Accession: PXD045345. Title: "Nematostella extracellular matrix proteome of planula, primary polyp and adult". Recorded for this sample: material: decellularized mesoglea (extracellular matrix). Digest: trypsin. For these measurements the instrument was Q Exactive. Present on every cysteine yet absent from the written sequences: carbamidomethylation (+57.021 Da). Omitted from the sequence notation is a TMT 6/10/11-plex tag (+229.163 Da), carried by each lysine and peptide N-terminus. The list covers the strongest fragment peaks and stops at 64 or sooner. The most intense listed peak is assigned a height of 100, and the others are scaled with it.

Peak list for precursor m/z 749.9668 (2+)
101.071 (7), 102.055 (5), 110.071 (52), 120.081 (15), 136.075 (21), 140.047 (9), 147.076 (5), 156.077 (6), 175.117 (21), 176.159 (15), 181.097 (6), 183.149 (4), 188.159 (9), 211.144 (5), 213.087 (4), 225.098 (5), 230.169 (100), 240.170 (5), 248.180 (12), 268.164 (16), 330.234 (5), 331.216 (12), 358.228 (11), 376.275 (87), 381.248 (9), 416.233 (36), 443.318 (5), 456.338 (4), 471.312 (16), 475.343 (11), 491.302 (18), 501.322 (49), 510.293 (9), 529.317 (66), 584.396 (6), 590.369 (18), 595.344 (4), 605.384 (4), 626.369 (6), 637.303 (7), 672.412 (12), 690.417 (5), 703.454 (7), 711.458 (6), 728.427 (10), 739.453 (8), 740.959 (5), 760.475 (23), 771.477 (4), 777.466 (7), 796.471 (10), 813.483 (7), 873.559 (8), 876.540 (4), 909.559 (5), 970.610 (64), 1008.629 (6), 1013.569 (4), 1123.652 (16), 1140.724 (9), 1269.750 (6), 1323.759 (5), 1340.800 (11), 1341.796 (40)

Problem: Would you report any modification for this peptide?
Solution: No.

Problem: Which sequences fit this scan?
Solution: EGLPIGLVDK
Match confidence: 99%

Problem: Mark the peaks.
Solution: 102.055 imm E, 183.149 int(LP-CO), 211.144 int(LP), 230.169 tag ion, 268.164 int(GLP), 331.216 a1, 376.275 y1, 381.248 int(GLPI), 416.233 b2, 491.302 y2, 501.322 a3, 529.317 b3, 590.369 y3, 595.344 int(PIGLVD), 626.369 b4, 703.454 y4, 711.458 a5, 739.453 b5, 740.959 precursor-H2O^2+, 760.475 y5, 796.471 b6, 873.559 y6, 909.559 b7, 970.610 y7, 1008.629 b8, 1123.652 b9, 1140.724 y9

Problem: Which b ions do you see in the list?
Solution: b2, b3, b4, b5, b6, b7, b8 and b9.

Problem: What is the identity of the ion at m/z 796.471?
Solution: m/z 796.471 is identified as b6, representing the first 6 residues (EGLPIG), charge 1+.

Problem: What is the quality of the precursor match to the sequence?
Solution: Theoretical m/z = 749.9659, thus error = +1.2 ppm.

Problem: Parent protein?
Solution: Uncharacterized protein (NEMVEDRAFT_v1g245778, A7SJY6), residues 262 to 271.